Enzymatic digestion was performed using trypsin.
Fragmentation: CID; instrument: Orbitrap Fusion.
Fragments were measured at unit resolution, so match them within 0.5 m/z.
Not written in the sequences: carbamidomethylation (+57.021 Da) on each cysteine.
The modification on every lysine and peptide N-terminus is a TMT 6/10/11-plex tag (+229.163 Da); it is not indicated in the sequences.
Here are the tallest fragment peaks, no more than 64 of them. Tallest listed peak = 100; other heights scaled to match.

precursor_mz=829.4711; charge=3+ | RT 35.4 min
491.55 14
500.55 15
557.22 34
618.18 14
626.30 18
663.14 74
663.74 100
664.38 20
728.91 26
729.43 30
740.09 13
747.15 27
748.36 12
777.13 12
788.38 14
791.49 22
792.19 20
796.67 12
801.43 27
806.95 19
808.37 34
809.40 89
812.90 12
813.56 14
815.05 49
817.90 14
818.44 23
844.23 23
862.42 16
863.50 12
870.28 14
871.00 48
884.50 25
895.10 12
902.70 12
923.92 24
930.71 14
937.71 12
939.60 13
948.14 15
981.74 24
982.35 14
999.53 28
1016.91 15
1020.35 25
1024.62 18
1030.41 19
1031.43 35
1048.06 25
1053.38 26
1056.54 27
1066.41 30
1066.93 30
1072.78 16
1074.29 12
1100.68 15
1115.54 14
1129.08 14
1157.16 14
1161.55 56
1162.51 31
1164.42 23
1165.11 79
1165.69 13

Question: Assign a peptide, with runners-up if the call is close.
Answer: LVAEKNPDMPADELEK
Confidence: very strong, 98%
Other candidates: n/a

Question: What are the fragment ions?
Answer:
b6++: 557.22
y3: 618.18
b8++: 663.74
b9++: 728.91
b11++: 812.90
y5: 862.42
b12++: 870.28
b5: 999.53
y7: 1030.41
y15++: 1072.78
y8: 1161.55
y8 isotope: 1162.51

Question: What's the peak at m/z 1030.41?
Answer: At m/z 1030.41: y7, corresponding to the last 7 residues (PADELEK), charge 1+.

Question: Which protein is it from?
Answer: Arginine--tRNA ligase (argS, Q8XCH2), residues 404 to 419.